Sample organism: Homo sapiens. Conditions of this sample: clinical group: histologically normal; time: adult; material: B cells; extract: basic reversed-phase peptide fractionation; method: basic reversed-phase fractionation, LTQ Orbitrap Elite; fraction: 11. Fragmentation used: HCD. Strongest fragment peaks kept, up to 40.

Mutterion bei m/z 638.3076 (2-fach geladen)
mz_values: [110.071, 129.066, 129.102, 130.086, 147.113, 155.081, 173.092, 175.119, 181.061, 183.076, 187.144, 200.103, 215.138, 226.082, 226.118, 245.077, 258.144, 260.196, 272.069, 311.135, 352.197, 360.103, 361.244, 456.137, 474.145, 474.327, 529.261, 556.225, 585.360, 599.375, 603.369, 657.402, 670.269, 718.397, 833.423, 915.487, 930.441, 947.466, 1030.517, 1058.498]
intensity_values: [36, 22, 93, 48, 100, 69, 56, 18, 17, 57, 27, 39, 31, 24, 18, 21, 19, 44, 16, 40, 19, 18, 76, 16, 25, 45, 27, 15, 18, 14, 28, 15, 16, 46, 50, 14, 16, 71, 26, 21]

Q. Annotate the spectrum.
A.
| m/z | ion |
|---|---|
| 129.102 | y1-H2O+ |
| 130.086 | y1-NH3+ |
| 147.113 | y1+ |
| 173.092 | a2+ |
| 183.076 | b2-H2O+ |
| 187.144 | internal-LT-CO |
| 200.103 | internal-AQ |
| 215.138 | internal-LT |
| 245.077 | internal-DE |
| 260.196 | y2+ |
| 311.135 | b3-H2O+ |
| 360.103 | internal-DDE |
| 361.244 | y3+ |
| 474.145 | internal-NDDE |
| 474.327 | y4+ |
| 529.261 | y9-H2O++ |
| 585.360 | y5-H2O+ |
| 603.369 | y5+ |
| 718.397 | y6+ |
| 833.423 | y7+ |
| 930.441 | y8-NH3+ |
| 947.466 | y8+ |
| 1058.498 | y9-NH3+ |

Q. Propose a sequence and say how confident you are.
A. EAQNDDELTIK
Confidence: 0.99
Not ruled out: none

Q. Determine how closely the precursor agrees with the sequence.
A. The computed m/z is 638.3068; the error is therefore +1.3 ppm.

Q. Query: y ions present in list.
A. y1, y2, y3, y4, y5, y6, y7 and y8.

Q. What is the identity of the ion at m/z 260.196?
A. m/z 260.196 is y2+: the last 2 residues (IK), charge 1+.